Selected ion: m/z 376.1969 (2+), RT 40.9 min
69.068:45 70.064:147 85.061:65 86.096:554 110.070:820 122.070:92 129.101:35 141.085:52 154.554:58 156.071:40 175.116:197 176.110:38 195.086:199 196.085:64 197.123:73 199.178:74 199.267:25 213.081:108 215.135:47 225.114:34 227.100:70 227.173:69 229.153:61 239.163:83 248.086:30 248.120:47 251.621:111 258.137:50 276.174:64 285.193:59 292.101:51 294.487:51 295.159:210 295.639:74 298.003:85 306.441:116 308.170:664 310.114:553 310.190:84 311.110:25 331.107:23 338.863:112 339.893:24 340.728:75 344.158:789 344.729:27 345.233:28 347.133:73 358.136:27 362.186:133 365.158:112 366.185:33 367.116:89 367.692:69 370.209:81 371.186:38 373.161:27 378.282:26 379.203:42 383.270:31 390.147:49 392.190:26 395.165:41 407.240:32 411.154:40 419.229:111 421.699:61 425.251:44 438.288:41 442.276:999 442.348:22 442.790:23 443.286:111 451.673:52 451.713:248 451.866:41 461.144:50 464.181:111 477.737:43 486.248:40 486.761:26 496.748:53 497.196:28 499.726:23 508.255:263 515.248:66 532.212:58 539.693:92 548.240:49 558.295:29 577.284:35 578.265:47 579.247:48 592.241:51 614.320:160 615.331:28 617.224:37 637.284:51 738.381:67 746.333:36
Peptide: HGDPGIR
ID confidence: 0.75
Other candidates: none
Matched peaks: 70.064: Imm-P, 86.096: Imm-L/I, 110.070: Imm-H, 175.116: y1, 195.086: b2, 292.101: b3-H2O, 310.114: b3, 425.251: y4-NH3, 442.276: y4, 464.181: b5, 577.284: b6, 614.320: y6

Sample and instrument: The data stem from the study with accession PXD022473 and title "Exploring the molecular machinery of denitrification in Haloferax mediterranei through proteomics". Taxonomy: Haloferax mediterranei ATCC 33500. Experimental condition: strain: R-4 (ATCC 33500); material: membrane fraction (detergent micelles); genotype: wild type; treatment: anaerobic with 50 mM nitrate (denitrifying); time: 6 days anaerobic incubation; medium: 20% salt water with 0.5% yeast extract; extract: Triton X-100 solubilised membrane proteins; method: reversed-phase peptide LC, positive ESI QTOF, Auto MS/MS. Digestion was done with trypsin. Method used for fragmentation: CID.